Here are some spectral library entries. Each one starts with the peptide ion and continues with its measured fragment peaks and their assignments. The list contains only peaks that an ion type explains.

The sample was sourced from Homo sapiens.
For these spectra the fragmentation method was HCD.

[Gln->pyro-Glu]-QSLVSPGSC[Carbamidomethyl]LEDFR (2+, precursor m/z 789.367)
* [120.081] 0.49 = imm. F
* [155.081] 0.10 = int. PG
* [157.097] 0.08 = int. SP-CO
* [169.096] 0.10 = int. VS-H2O
* [175.119] 0.27 = y1
* [185.092] 0.08 = int. SP
* [187.107] 0.25 = int. VS
* [284.160] 0.08 = a3
* [294.144] 0.11 = b3-H2O
* [312.154] 0.22 = b3
* [322.186] 0.92 = y2
* [383.228] 0.28 = a4
* [411.223] 0.16 = b4
* [437.213] 0.10 = y3
* [498.255] 0.14 = b5
* [540.741] 0.29 = y9(2+)
* [566.253] 0.08 = y4
* [584.258] 0.10 = y10(2+)
* [679.338] 0.08 = y5
* [839.368] 0.10 = y6
* [926.403] 0.15 = y7
* [983.420] 0.25 = y8
* [1080.475] 1.00 = y9
* [1167.506] 0.37 = y10
How sure: confident

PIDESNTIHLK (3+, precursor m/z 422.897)
* [110.072] 0.43 = imm. H
* [129.103] 0.49 = y1-H2O
* [130.087] 0.29 = y1-NH3
* [147.113] 0.50 = y1
* [183.150] 1.00 = a2
* [211.145] 0.26 = b2
* [260.197] 0.32 = y2
* [326.172] 0.35 = b3
* [352.201] 0.22 = int. TIH
* [397.258] 0.65 = y3
* [455.215] 0.32 = b4
* [510.344] 0.36 = y4
* [524.238] 0.14 = b5-H2O
* [542.248] 0.16 = b5
* [611.392] 0.33 = y5
* [725.434] 0.13 = y6
* [795.438] 0.16 = y7-NH3
* [812.462] 0.22 = y7
* [1056.535] 0.13 = y9
How sure: confident

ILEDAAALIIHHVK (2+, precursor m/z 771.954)
* [110.071] 0.19 = imm. H
* [129.102] 0.18 = y1-H2O
* [147.113] 0.18 = y1
* [199.180] 1.00 = a2
* [227.175] 0.62 = b2
* [316.115] 0.15 = int. EDA
* [358.162] 0.17 = int. LED
* [383.240] 0.45 = y3
* [429.198] 0.20 = int. LEDA
* [471.244] 0.15 = b4
* [520.300] 0.58 = y4
* [633.381] 0.46 = y5
* [658.872] 0.20 = y12(2+)
* [684.355] 0.28 = b7
* [715.410] 0.20 = y13(2+)
* [746.466] 0.54 = y6
* [797.447] 0.20 = b8
* [859.555] 0.56 = y7
* [930.588] 0.73 = y8
* [1001.628] 0.62 = y9
* [1072.670] 0.27 = y10
* [1187.689] 0.45 = y11
* [1298.720] 0.14 = y12-H2O
* [1316.731] 0.56 = y12
How sure: confident

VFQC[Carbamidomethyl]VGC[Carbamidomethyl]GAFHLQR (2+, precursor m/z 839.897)
* [120.081] 0.37 = imm. F
* [175.119] 0.29 = y1
* [219.150] 0.38 = a2
* [247.144] 0.32 = b2
* [251.149] 0.08 = int. HL
* [276.134] 0.16 = int. FQ
* [289.096] 0.10 = int. QC[Carbamidomethyl]
* [303.179] 0.18 = y2
* [375.204] 0.22 = b3
* [416.259] 0.23 = y3
* [535.237] 0.08 = b4
* [553.321] 0.22 = y4
* [652.805] 0.16 = y11(2+)
* [700.395] 0.08 = y5
* [708.323] 0.51 = y12-NH3(2+)
* [828.451] 0.25 = y7
* [988.480] 0.24 = y8
* [1045.496] 1.00 = y9
* [1144.574] 0.54 = y10
* [1304.599] 0.59 = y11
* [1432.669] 0.15 = y12
How sure: confident

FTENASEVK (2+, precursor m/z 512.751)
* [72.081] 0.04 = imm. V
* [74.061] 0.04 = imm. T
* [84.045] 0.03 = imm. E-H2O
* [84.081] 0.04 = imm. K-NH3
* [102.055] 0.04 = imm. E
* [120.081] 1.00 = imm. F
* [129.102] 0.08 = y1-H2O
* [130.086] 0.05 = y1-NH3
* [147.113] 0.13 = y1
* [221.128] 0.42 = a2
* [226.081] 0.03 = int. EN-H2O
* [231.115] 0.13 = b2-H2O
* [244.093] 0.05 = int. EN
* [246.181] 0.14 = y2
* [249.123] 0.16 = b2
* [357.212] 0.02 = y3-H2O
* [360.154] 0.03 = b3-H2O
* [375.224] 0.03 = y3
* [402.160] 0.03 = int. ENAS
* [462.257] 0.09 = y4
* [503.747] 0.04 = precursor-H2O(2+)
* [533.293] 0.08 = y5
* [630.303] 0.02 = y6-NH3
* [647.335] 0.18 = y6
* [758.366] 0.07 = y7-H2O
* [759.357] 0.04 = y7-NH3
* [776.377] 0.39 = y7
* [877.426] 0.23 = y8
How sure: confident